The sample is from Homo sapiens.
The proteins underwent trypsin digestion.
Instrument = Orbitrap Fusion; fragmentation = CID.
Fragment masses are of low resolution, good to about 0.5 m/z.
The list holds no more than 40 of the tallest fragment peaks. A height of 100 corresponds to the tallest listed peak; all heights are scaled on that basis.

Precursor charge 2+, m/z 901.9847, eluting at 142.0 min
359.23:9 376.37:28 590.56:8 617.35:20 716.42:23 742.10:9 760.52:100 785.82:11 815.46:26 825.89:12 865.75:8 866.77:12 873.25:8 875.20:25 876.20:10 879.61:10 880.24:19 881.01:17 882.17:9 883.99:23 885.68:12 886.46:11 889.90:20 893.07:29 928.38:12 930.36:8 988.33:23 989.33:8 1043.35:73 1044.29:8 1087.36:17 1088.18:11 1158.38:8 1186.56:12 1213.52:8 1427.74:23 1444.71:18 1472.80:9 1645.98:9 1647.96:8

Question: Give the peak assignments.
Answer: y3 +AIR = 359.23, y8 = 930.36, y9 +L = 1043.35, y10 +D = 1158.38, y12 +QW = 1472.80, b4 = 760.52, b5 +L = 873.25, b10 = 1444.71, b4-H2O = 742.10, b10-NH3 = 1427.74, a3 = 617.35, parent-H2O^2+ = 893.07, y9 iso1 = 1044.29

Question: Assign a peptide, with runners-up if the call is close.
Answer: (tmt)-TQWDLTNIQDAIR (very high, 98%)

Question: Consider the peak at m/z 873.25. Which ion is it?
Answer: Ion: b5. m/z: 873.25. Corresponds to the first 5 residues (TQWDL), charge 1+.

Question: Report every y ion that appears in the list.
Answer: y3, y8, y9, y10 and y12.

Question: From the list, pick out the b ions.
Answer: b4, b5 and b10.

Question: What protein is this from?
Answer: Pseudouridylate synthase TRUB2, mitochondrial (TRUB2, O95900), residues 272 to 284.